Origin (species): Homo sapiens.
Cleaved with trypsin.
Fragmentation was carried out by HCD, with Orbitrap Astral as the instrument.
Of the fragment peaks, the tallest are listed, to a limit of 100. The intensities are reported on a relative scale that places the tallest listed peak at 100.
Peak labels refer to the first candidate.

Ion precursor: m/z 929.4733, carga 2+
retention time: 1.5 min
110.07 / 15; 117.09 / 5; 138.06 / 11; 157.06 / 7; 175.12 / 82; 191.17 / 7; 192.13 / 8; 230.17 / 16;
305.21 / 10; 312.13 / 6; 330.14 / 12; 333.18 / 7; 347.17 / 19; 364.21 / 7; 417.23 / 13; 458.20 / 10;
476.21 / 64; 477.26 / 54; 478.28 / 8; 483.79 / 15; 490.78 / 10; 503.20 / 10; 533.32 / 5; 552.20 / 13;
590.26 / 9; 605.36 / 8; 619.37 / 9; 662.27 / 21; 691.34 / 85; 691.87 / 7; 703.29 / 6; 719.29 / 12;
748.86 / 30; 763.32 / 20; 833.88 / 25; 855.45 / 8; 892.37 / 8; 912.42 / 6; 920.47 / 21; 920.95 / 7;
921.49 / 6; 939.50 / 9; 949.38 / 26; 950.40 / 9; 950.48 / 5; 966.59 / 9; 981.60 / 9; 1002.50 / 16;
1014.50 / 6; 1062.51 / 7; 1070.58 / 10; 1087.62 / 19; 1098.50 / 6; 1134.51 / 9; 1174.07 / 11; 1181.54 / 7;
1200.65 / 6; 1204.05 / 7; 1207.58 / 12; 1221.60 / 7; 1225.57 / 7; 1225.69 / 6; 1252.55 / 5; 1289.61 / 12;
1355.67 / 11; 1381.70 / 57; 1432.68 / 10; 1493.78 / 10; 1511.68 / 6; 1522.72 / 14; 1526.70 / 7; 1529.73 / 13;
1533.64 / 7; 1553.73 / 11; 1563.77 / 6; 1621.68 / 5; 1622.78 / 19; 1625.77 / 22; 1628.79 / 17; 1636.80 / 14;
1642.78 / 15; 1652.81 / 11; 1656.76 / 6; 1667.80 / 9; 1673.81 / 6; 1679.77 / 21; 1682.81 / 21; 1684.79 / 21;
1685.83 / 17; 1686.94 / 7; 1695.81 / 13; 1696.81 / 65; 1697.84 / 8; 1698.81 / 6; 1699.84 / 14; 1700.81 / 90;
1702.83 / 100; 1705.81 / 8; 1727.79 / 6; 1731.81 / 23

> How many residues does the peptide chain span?
12 residues long.

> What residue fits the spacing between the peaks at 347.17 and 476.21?
Gap of 129.04 observed, consistent with residue mass 129.04 for glutamine (Q) with deamidation.

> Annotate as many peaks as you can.
- y(10)^2, 691.34
- y(1), 175.12
- y(4), 476.21
- b(2), 477.26
- y(11)^2, 748.86
- y(9), 949.38
- y(6), 662.27
- p-18^2, 920.47
- y(7), 763.32
- y(3), 347.17
- y(3)-17, 330.14
- y(4)-18, 458.20
- b(9)-18, 1493.78
- tag ion, 305.21
- b(4), 966.59
- int K[TMTpro]GE, 619.37
- y(8), 892.37
- int DK[TMTpro]G, 605.36
- p-17^2, 920.95
- b(8)^2, 691.87

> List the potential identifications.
{"[TMTpro]-GDK[TMTpro]GETGEQ[Deamidated]GDR": "firm"}

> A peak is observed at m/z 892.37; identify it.
What appears at m/z 892.37 is y(8), namely the last 8 residues (ETGEQGDR), charge 1+.